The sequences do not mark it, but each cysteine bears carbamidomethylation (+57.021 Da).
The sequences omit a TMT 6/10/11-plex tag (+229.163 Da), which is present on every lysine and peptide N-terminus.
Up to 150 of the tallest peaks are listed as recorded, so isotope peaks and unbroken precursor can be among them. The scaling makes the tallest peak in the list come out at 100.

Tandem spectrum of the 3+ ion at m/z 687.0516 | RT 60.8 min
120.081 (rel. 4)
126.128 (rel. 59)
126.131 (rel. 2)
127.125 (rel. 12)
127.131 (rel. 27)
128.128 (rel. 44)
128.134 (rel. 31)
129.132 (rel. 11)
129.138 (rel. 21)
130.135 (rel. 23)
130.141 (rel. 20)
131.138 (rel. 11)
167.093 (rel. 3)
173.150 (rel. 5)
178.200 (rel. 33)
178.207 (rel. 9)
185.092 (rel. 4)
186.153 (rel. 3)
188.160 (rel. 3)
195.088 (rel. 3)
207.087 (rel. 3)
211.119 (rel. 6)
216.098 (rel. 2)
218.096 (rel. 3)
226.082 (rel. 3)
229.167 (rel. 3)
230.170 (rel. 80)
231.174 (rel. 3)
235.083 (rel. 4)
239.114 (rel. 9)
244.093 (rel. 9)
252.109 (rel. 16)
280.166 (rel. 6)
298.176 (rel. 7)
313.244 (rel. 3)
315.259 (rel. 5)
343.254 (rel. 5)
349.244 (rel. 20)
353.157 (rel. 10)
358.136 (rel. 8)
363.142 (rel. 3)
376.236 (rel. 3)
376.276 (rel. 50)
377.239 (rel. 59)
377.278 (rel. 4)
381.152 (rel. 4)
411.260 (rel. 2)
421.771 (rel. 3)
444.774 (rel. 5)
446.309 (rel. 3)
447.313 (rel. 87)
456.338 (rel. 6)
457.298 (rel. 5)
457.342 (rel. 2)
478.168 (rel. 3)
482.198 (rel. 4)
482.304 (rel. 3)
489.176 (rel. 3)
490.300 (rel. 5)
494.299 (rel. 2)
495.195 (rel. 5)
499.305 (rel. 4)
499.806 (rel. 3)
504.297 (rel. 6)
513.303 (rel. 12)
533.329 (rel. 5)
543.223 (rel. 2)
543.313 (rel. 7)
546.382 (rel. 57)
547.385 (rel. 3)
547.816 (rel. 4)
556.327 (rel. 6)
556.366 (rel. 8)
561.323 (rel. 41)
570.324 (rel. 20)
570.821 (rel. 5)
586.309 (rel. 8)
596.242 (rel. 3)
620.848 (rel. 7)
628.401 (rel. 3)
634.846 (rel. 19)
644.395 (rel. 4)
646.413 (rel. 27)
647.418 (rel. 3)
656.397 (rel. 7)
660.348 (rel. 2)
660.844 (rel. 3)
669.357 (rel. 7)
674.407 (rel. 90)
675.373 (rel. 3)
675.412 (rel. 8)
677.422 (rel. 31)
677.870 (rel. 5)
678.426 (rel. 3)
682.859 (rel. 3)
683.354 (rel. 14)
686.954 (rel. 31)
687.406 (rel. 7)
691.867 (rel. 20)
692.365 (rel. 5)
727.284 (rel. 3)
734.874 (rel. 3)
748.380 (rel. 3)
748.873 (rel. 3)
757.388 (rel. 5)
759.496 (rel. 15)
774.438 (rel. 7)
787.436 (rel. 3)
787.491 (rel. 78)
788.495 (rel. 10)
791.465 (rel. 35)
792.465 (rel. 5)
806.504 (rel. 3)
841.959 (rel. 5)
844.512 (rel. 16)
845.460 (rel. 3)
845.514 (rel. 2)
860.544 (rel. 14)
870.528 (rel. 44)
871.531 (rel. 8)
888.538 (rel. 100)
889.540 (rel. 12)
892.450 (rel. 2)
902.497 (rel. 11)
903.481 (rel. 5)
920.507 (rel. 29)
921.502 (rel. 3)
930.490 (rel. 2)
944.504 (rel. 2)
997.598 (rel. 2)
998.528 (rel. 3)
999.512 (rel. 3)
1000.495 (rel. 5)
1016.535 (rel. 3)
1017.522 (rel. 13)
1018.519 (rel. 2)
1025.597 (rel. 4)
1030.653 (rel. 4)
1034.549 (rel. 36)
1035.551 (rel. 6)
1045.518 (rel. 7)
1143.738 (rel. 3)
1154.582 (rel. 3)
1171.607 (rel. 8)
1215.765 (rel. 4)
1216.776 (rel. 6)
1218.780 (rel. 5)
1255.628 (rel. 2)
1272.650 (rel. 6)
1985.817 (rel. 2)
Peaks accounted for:
120.08	immonium F
126.13	reporter
126.13	reporter
127.13	reporter
127.13	reporter
128.13	reporter
128.13	reporter
129.13	reporter
129.14	reporter
130.14	reporter
130.14	reporter
131.14	reporter
185.09	internal PS
211.12	internal TH-CO
216.10	internal NE-CO
226.08	internal NE-H2O
230.17	whole tag
231.17	whole tag 13C
239.11	internal TH
244.09	internal NE
252.11	internal HN
280.17	internal PSL-H2O
298.18	internal PSL
349.24	a1
353.16	internal THN
358.14	internal NEN
363.14	internal HNE-H2O
376.28	y1
377.24	b1
377.28	y1 13C
381.15	internal HNE
411.26	internal PSLL
447.31	y2
482.20	internal THNE
489.18	internal NENM
495.20	internal HNEN
504.30	b7-H2O++
513.30	b7++
533.33	a3
543.31	b3-H2O
546.38	y3
547.39	y3 13C
561.32	b3
570.32	b8++
570.82	b8++ 13C
586.31	y8++
634.85	b9++
646.41	a4
647.42	a4 13C
656.40	b4-H2O
674.41	b4
675.41	b4 13C
677.42	y4
678.43	y4 13C
682.86	b10-H2O++
683.35	b10-NH3++
691.87	b10++
692.37	b10++ 13C
748.38	b11-H2O++
748.87	b11-NH3++
757.39	b11++
759.50	a5
774.44	y5-NH3
787.49	b5
788.50	b5 13C
791.47	y5
792.47	y5 13C
841.96	y13++
860.54	a6
870.53	b6-H2O
871.53	b6-H2O 13C
888.54	b6
889.54	b6 13C
902.50	y6-H2O
903.48	y6-NH3
920.51	y6
921.50	y6 13C
997.60	a7
1016.54	y7-H2O
1017.52	y7-NH3
1018.52	y7-NH3 13C
1025.60	b7
1034.55	y7
1035.55	y7 13C
1154.58	y8-NH3
1171.61	y8
1255.63	y9-NH3
1272.65	y9
First choice: FPSLLTHNENMVAK
Assignment confidence: very strong, 99%
Other contenders: none close
Chemical formula: C87[13C]8H153N21[15N]2O25S
Precursor error: -0.4 ppm
Intensity explained: 83%
Backbone bonds with an ion: 12 of 13
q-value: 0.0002
Protein: Large ribosomal subunit protein uL1 (Rpl10a, P53026)
Residues: 134-147
Organism: Mus musculus
Stretches of unproven order: P2-S3

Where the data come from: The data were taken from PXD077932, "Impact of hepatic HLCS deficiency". The sample analysed here came from Mus musculus. The sample: run type: fraction series; material: liver; genotype: Hlcs floxed; time: 24 h fasted; tmt mix: eGFP-injected control and iCre-injected Hlcs liver knockout; fraction: 12. Digest: trypsin. Fragmentation was carried out by HCD, with Orbitrap Fusion Lumos as the instrument.